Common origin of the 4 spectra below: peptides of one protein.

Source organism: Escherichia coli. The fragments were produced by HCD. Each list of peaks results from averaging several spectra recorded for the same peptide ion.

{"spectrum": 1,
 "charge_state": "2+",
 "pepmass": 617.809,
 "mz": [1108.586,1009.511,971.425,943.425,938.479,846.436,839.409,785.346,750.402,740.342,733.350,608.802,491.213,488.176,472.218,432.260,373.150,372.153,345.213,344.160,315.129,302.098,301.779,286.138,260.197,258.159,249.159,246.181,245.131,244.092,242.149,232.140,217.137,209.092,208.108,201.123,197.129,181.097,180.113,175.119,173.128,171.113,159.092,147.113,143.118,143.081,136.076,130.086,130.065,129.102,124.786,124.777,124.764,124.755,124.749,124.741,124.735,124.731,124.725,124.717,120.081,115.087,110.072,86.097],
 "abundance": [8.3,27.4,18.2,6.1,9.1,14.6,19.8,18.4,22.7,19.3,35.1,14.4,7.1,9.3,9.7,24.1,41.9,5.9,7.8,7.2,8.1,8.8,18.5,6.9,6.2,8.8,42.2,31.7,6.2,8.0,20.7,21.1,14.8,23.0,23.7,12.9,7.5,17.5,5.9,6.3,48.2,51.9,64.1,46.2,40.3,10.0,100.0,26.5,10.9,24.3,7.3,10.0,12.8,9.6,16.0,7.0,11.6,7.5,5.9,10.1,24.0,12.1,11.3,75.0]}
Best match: QPYIDGEWVK
ID confidence: 99%
Explained peaks: {"86.097": "imm L/I", "129.102": "y1-H2O", "130.086": "y1-NH3", "136.076": "imm Y", "147.113": "y1", "159.092": "imm W", "208.108": "b2-H2O", "209.092": "b2-NH3", "246.181": "y2", "286.138": "int(IDG)", "302.098": "int(DGE)", "372.153": "b3-NH3", "373.150": "int(GEW)", "432.260": "y3", "472.218": "int(GEWV)", "488.176": "int(DGEW)", "608.802": "prec-H2O^2", "733.350": "y6", "785.346": "b7-H2O", "846.436": "y7", "971.425": "b8-H2O"}

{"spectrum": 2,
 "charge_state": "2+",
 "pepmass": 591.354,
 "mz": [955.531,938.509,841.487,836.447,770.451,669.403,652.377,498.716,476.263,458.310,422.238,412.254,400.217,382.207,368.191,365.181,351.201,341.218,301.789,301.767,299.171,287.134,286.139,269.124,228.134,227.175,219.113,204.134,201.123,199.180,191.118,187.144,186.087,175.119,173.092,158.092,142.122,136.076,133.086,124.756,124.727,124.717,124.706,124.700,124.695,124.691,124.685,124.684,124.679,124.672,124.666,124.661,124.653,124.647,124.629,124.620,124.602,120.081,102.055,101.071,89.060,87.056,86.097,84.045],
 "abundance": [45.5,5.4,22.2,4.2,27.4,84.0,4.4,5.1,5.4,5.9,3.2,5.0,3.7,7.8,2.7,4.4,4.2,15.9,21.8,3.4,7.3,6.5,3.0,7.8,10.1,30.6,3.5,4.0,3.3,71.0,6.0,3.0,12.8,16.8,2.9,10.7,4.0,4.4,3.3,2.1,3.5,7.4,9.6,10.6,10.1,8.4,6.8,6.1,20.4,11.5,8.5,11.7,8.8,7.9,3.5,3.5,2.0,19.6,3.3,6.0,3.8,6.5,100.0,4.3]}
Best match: LLNATPNGVI[Methyl]R
ID confidence: 99%
Explained peaks: {"86.097": "imm L/I", "87.056": "imm N", "158.092": "y1-NH3", "173.092": "int(AT)", "175.119": "y1", "186.087": "int(NA)", "199.180": "a2", "227.175": "b2", "228.134": "int(LN)", "269.124": "int(PNG)", "287.134": "int(NAT)", "299.171": "int(LNA)", "341.218": "b3", "368.191": "int(PNGV)", "400.217": "int(LNAT)", "412.254": "b4", "458.310": "y4", "652.377": "y6-NH3", "669.403": "y6", "770.451": "y7", "841.487": "y8", "938.509": "y9-NH3", "955.531": "y9"}

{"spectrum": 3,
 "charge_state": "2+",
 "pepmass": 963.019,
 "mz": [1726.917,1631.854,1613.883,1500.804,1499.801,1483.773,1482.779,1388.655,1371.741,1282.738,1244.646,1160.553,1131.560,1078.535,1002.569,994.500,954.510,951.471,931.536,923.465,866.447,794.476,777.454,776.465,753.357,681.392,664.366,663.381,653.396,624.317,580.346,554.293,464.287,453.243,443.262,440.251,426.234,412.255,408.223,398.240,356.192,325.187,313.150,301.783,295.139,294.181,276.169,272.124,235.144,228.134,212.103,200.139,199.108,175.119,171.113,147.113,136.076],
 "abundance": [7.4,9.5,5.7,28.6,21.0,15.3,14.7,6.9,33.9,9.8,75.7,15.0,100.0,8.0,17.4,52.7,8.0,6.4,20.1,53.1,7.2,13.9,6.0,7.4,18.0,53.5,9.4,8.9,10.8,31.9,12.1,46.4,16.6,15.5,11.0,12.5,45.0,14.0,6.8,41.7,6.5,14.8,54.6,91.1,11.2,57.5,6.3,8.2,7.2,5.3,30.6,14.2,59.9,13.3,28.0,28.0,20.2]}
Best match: TPNIQI[Methyl]IHAGLEC[Carbamidomethyl]GLFK
ID confidence: 99%
Explained peaks: {"147.113": "y1", "171.113": "a2", "199.108": "b2", "200.139": "int(NI-CO)", "212.103": "int(PN)", "228.134": "int(NI)", "276.169": "y2-H2O", "294.181": "y2", "295.139": "b3-H2O", "313.150": "b3", "325.187": "int(PNI)", "356.192": "int(NIQ)", "398.240": "a4", "408.223": "b4-H2O", "426.234": "b4", "453.243": "int(PNIQ)", "464.287": "y4", "554.293": "b5", "580.346": "int(PNIQI[Methyl])", "624.317": "y5", "653.396": "a6", "663.381": "b6-H2O", "664.366": "b6-NH3", "681.392": "b6", "753.357": "y6", "776.465": "b7-H2O", "777.454": "b7-NH3", "794.476": "b7", "866.447": "y7", "923.465": "y8", "931.536": "b8", "954.510": "prec-NH3^2", "994.500": "y9", "1002.569": "b9", "1131.560": "y10", "1244.646": "y11", "1371.741": "y12", "1482.779": "y13-NH3", "1483.773": "y13-NH3+i", "1499.801": "y13", "1500.804": "y13+i", "1631.854": "b15", "1726.917": "y15"}

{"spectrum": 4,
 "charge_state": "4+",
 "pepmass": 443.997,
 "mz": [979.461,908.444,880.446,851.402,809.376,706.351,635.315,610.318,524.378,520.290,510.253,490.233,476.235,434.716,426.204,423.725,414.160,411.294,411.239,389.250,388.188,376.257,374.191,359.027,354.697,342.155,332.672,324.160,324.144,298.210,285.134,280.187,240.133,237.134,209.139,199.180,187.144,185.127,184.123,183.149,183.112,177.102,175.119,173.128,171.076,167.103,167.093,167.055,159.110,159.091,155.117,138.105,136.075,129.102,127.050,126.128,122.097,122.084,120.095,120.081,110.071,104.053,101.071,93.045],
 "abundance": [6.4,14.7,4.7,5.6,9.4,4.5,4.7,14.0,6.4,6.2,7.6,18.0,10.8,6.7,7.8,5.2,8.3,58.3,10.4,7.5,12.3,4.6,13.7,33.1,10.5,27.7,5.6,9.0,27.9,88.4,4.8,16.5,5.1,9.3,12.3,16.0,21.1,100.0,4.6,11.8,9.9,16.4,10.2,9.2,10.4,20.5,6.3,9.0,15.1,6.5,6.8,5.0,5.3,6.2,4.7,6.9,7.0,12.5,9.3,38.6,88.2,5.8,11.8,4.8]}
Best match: GFHVER[Label:13C(6)15N(4)]DQVGNILIR[Label:13C(6)15N(4)]
ID confidence: 99%
Explained peaks: {"101.071": "imm Q", "110.071": "imm H", "120.081": "imm F", "177.102": "a2", "185.127": "y1", "209.139": "int(HV-CO)", "237.134": "int(HV)", "285.134": "int(FH)", "298.210": "y2", "324.144": "b3-H2O", "342.155": "b3", "389.250": "y7-NH3^2", "411.294": "y3", "426.204": "b7^2", "490.233": "b8^2", "510.253": "int(VER[Label:13C(6)15N(4)]D)", "524.378": "y4", "851.402": "b7", "979.461": "b8"}

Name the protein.
Cytosol non-specific dipeptidase (pepD, P15288).

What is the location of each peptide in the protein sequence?
GFHVERDQVGNILIR (44-58), QPYIDGEWVK (97-106), LLNATPNGVIR (323-333), TPNIQIIHAGLECGLFK (422-438).

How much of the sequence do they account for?
That is 53 of 485 residues, so 11%.